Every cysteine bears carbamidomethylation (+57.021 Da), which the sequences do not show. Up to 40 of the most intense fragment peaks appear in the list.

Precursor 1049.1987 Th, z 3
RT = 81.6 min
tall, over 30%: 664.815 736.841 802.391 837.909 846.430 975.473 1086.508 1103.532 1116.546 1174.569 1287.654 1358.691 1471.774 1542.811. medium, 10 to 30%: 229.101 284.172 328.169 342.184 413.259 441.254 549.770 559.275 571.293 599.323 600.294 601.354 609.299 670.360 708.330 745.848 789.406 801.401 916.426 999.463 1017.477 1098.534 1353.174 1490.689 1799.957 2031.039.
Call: VPMLSAAMDTVTESGLAIALAQEGGMGFIHK [60%]; else PVMLSAAMDTVTESGLAIALAQEGGMGFIHK [40%]
Two adjacent residues could be the other way round.
Observed mass: 3144.574 Da
Ion assignments, taking the likeliest candidate:
* 229.101 = internal PM
* 284.172 = y2
* 328.169 = b3
* 342.184 = internal PML
* 413.259 = a4
* 441.254 = b4
* 571.293 = internal PMLSAA
* 599.323 = b6
* 670.360 = b7
* 789.406 = y7
* 801.401 = b8
* 846.430 = y8
* 916.426 = b9
* 975.473 = y9
* 999.463 = b10-H2O
* 1017.477 = b10
* 1086.508 = y10-NH3
* 1098.534 = b11-H2O
* 1103.532 = y10
* 1116.546 = b11
* 1174.569 = y11
* 1287.654 = y12
* 1353.174 = y27^2
* 1358.691 = y13
* 1471.774 = y14
* 1490.689 = b15
* 1542.811 = y15
* 1799.957 = y18

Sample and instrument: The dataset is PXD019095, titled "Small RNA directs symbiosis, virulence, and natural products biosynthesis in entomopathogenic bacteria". The sample derives from Photorhabdus laumondii. Peptides were generated by digestion with trypsin. Which instrument? Q Exactive.